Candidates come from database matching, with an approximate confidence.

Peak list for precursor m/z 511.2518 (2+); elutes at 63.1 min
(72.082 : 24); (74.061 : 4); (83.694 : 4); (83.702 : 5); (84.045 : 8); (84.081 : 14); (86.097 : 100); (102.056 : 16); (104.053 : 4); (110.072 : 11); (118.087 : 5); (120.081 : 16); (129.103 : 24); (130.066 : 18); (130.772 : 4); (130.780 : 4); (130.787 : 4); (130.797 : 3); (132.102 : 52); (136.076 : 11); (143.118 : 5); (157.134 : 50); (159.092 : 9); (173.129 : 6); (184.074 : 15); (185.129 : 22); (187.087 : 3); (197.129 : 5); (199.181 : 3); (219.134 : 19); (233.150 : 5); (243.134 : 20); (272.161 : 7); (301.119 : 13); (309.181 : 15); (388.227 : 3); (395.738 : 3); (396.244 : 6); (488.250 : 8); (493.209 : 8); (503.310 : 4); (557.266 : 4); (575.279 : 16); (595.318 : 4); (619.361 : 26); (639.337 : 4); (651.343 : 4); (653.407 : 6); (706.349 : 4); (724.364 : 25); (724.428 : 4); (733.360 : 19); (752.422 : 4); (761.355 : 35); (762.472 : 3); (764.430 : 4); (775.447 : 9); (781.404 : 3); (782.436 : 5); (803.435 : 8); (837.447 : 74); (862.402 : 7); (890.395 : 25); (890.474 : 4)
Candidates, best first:
1. TRTESWEL (confidence 0.98)
Mods: none
Elemental formula: C44H68N12O16
Calculated monoisotopic mass: 1020.4876 Da
Error: +1.4 ppm
Matched intensity: 38%
Bonds covered: 4 of 7
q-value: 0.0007
Taxon: Homo sapiens
Stretches of unproven order: T1-E4
Marked peaks:
(72.082 : 24) unknown; (74.061 : 4) a1; (83.694 : 4) unknown; (83.702 : 5) unknown; (84.045 : 8) imm. E-H2O; (84.081 : 14) unknown; (86.097 : 100) imm. L/I; (102.056 : 16) imm. E; (104.053 : 4) unknown; (110.072 : 11) unknown; (118.087 : 5) unknown; (120.081 : 16) unknown; (129.103 : 24) unknown; (130.066 : 18) unknown; (130.772 : 4) unknown; (130.780 : 4) unknown; (130.787 : 4) unknown; (130.797 : 3) unknown; (132.102 : 52) y1; (136.076 : 11) unknown; (143.118 : 5) unknown; (157.134 : 50) unknown; (159.092 : 9) imm. W; (173.129 : 6) unknown; (184.074 : 15) unknown; (185.129 : 22) unknown; (187.087 : 3) unknown; (197.129 : 5) unknown; (199.181 : 3) unknown; (219.134 : 19) unknown; (233.150 : 5) unknown; (243.134 : 20) y2-H2O; (272.161 : 7) unknown; (301.119 : 13) unknown; (309.181 : 15) unknown; (388.227 : 3) unknown; (395.738 : 3) unknown; (396.244 : 6) unknown; (488.250 : 8) b4; (493.209 : 8) unknown; (503.310 : 4) unknown; (557.266 : 4) b5-H2O; (575.279 : 16) b5; (595.318 : 4) unknown; (619.361 : 26) unknown; (639.337 : 4) unknown; (651.343 : 4) unknown; (653.407 : 6) unknown; (706.349 : 4) unknown; (724.364 : 25) unknown; (724.428 : 4) unknown; (733.360 : 19) a6; (752.422 : 4) unknown; (761.355 : 35) b6; (762.472 : 3) unknown; (764.430 : 4) unknown; (775.447 : 9) unknown; (781.404 : 3) unknown; (782.436 : 5) unknown; (803.435 : 8) unknown; (837.447 : 74) unknown; (862.402 : 7) a7; (890.395 : 25) b7; (890.474 : 4) unknown
Another precursor seems to contribute: ALLERGYSL/2 at m/z 511.29, with b2 185.129, y2 219.134, y5 595.318, y6 724.364, y7 837.447, b8 890.474

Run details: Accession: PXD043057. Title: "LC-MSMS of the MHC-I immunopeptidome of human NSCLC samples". The analysed material came from Homo sapiens. Sample details: material: lung tumor tissue; clinical group: non-small cell lung carcinoma; extract: MHC class I immunoprecipitation (W6/32), eluted peptides. No enzymatic digestion preceded the measurement of these peptides. The peptides were measured on orbitrap.